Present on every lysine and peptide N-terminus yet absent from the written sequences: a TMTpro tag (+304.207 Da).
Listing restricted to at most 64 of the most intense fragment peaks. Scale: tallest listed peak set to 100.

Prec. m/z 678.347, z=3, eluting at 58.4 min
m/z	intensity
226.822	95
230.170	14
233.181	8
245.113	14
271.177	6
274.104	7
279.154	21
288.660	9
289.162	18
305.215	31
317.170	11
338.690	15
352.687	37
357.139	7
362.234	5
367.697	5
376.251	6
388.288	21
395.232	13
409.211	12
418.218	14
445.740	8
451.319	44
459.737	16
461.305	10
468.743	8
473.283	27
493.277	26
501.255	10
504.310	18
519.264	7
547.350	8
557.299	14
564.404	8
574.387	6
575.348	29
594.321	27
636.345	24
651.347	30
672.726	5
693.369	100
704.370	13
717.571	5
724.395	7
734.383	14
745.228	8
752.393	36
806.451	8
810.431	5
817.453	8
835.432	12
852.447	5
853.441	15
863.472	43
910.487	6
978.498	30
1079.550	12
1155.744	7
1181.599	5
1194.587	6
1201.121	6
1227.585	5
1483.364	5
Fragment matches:
473.283,y4
636.345,y5 +Y
693.369,y6 +G
806.451,y7 +L
863.472,y8 +G
978.498,y9 +D
1079.550,y10 +T
362.234,b1 +G
493.277,b2 +M
594.321,b3 +T
651.347,b4 +G
752.393,b5 +T
853.441,b6 +T
1227.585,b10
271.177,y2-NH3
734.383,b5-H2O
835.432,b6-H2O
724.395,a5
274.104,int. TDG
305.215,whole tag
ID: GMTGTTTTDGLGYGQIR
How sure: 99%
Elemental formula: C79[13C]7H142N22[15N]2O30S | Calculated monoisotopic mass: 2032.0220 Da | Explained intensity: 44% | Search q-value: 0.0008 | Protein match: Lipoprotein (Bd1400, Q6MN61) | Residues: 123-139 | Precursor neutral mass: 2032.019 Da

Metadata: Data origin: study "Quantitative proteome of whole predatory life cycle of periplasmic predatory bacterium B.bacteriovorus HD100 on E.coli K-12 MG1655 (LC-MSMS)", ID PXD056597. organism=Bdellovibrio bacteriovorus HD100. The sample: strain: HD100 and K-12 MG1655; material: cell pellet; genotype: wild type; medium: Ca/HEPES buffer. The sample was digested using trypsin. Note that the instrument was Orbitrap Fusion Lumos.